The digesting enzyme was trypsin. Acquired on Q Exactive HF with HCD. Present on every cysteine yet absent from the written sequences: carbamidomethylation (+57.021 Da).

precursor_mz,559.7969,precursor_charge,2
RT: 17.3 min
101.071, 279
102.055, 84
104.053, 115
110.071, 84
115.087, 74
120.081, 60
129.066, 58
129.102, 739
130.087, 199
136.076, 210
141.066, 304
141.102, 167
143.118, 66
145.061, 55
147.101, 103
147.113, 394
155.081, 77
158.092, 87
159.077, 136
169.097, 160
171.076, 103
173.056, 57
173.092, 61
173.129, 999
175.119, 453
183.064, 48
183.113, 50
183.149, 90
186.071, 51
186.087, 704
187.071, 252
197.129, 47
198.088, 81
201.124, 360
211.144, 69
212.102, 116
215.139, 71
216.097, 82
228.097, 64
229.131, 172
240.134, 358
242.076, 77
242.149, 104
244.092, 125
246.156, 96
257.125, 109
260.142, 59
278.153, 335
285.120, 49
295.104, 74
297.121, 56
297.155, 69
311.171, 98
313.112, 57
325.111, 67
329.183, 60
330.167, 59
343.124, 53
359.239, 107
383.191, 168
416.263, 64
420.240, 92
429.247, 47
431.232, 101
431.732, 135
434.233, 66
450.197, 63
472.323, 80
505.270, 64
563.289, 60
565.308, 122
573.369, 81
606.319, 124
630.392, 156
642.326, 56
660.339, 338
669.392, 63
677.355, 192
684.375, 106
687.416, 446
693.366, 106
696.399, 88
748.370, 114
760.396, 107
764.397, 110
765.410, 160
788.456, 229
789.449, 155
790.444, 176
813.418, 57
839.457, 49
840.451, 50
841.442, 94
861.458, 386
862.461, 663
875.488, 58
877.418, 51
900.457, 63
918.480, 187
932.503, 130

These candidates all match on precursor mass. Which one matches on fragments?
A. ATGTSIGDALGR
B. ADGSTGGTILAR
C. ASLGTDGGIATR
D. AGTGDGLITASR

B; ADGSTGGTILAR.

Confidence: almost certain
Marked peaks:
175.12	y(1)
687.42	y(7)
187.07	b(2)
788.46	y(8)
229.13	y(2)-NH3
630.39	y(6)
159.08	a(2)
932.50	y(10)
244.09	b(3)
359.24	y(3)
246.16	y(2)
158.09	y(1)-NH3
216.10	a(3)
573.37	y(5)
472.32	y(4)
875.49	y(9)
313.11	b(4)-H2O
429.25	y(9)-H2O²⁺